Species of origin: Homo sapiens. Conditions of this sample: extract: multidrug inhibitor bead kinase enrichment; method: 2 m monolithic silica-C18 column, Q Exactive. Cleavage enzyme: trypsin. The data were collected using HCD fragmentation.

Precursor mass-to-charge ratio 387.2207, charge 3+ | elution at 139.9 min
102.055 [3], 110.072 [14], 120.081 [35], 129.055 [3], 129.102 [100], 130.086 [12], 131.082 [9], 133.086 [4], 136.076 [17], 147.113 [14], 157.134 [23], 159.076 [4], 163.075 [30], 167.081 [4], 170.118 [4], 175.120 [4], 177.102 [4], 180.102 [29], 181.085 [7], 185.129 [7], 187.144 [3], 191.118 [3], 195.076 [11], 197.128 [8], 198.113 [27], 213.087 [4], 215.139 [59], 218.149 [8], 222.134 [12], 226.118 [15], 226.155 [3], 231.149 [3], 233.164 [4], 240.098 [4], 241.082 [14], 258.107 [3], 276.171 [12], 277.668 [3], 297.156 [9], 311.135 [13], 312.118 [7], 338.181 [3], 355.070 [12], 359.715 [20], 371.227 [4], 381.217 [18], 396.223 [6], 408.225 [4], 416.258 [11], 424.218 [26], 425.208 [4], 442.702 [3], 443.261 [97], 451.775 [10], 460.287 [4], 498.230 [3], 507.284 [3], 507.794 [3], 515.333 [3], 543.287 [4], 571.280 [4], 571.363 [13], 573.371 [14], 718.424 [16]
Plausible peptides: {"QEALFKPQAK": "99%"}
PTMs: none
Formula: C53H86N14O15
Monoisotopic mass: 1158.6397 Da
Error: +0.5 ppm
Share of listed intensity explained: 59%
From protein: TRAF family member-associated NF-kappa-B activator (TANK, Q92844)
Taxon: Homo sapiens
Peak labels:
ion	m/z
immonium E	102.055
immonium F	120.081
y1-H2O	129.102
y1-NH3	130.086
y1	147.113
internal AL-CO	157.134
internal AL	185.129
y2	218.149
y4++	222.134
internal PQ	226.118
internal KP	226.155
b2-H2O	240.098
b2-NH3	241.082
b2	258.107
internal FK	276.171
y5-NH3++	277.668
internal PQA	297.156
b3-H2O	311.135
b3-NH3	312.118
y6++	359.715
p-H2O+++	381.217
y7++	416.258
b4-H2O	424.218
y4	443.261
y8++	451.775
y6	718.424